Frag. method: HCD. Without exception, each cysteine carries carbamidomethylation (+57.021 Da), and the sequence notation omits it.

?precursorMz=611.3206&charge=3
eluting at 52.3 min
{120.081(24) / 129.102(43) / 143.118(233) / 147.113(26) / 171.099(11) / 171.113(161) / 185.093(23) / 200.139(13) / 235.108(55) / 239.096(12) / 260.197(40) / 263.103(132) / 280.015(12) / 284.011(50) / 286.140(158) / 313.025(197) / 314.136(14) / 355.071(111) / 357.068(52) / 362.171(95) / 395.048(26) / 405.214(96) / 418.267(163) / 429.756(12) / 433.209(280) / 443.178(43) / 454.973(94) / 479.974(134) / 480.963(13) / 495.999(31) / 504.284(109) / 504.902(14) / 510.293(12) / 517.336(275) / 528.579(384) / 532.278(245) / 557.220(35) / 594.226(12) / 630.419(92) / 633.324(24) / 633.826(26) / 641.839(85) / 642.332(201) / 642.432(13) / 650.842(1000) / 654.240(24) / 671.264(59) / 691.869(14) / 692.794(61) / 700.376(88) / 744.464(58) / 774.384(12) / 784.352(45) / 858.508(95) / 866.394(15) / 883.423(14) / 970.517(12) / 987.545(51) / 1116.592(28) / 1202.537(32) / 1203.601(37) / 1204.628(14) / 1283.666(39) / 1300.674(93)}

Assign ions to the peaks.
650.842 = y12++ | 433.209 = b4 | 517.336 = y5 | 532.278 = b5 | 143.118 = a2 | 642.332 = y12-NH3++ | 418.267 = y4 | 171.113 = b2 | 286.140 = b3 | 263.103 = int. DF | 504.284 = a5 | 405.214 = a4 | 362.171 = int. VDF | 858.508 = y8 | 1300.674 = y12 | 630.419 = y6 | 700.376 = y13++ | 641.839 = y12-H2O++ | 671.264 = int. PSEENN | 744.464 = y7 | 235.108 = int. DF-CO | 987.545 = y9 | 129.102 = y1-H2O | 443.178 = int. PSEE | 260.197 = y2 | 557.220 = int. PSEEN | 1202.537 = b11 | 1116.592 = y10 | 147.113 = y1 | 120.081 = imm F | 185.093 = int. PS | 691.869 = y13-NH3++ | 314.136 = int. PSE | 429.756 = y8++ | 970.517 = y9-NH3

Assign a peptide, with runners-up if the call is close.
AVDFVPSEENNLVGTLK
Confidence in the match: 99%
Alternative assignments: none in contention

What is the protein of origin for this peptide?
Pre-rRNA-processing protein TSR1 homolog (TSR1, Q2NL82), residues 257 to 273.

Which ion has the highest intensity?
Peak m/z 650.842 -> y12++: the last 12 residues (PSEENNLVGTLK), charge 2+.